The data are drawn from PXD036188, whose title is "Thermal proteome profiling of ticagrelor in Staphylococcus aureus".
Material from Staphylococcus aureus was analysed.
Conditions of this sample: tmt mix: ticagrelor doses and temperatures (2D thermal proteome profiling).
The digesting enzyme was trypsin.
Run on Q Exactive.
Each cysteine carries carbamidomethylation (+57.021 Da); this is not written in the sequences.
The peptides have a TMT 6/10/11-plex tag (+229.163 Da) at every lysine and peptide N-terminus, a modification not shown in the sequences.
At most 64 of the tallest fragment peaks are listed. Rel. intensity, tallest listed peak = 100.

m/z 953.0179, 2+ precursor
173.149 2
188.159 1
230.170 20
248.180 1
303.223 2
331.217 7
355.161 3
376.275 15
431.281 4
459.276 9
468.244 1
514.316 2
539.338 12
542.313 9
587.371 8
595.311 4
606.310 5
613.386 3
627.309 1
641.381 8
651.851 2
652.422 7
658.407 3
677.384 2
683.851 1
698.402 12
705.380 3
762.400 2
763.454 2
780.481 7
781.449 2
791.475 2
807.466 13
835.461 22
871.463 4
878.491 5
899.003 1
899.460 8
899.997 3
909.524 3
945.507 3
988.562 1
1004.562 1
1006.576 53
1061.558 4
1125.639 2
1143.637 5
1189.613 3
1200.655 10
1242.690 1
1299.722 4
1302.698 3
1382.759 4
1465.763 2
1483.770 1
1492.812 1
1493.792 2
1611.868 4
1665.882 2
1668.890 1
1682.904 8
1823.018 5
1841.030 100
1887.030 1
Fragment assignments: 1006.576 y6+, 835.461 b6-CH4SO+, 230.170 whole tag, 376.275 y1+, 539.338 y2+, 698.402 b5-CH4SO+, 1200.655 y8+, 459.276 b2+, 542.313 b3-CH4SO+, 641.381 b4-CH4SO+, 899.460 b6+, 780.481 y4+, 331.217 b1+, 652.422 y3+, 1143.637 y7+, 606.310 b3+, 431.281 a2+, 871.463 a6+, 1299.722 y9+, 1382.759 y10-CH4SO+, 1061.558 b8-CH4SO+, 1189.613 b9-CH4SO+, 1302.698 b10-CH4SO+, 909.524 y5+, 355.161 internal PEQ, 705.380 b4+, 762.400 b5+, 677.384 a4+, 1465.763 b11-CH4SO+, 303.223 a1+, 763.454 y4-NH3+, 468.244 internal PEQL, 988.562 y6-H2O+, 683.851 b10++, 627.309 b9++
Best hit: TQM[Oxidation]VGHPEQLYK
Est. probability: 0.99
Modified residues: oxidation on M3
Molecular formula: C79[13C]8H139N19[15N]2O24S
Theoretical neutral mass: 1904.0232 Da
Share of listed intensity explained: 58%
Bond coverage: 11 of 11
Order not shown by the fragments: none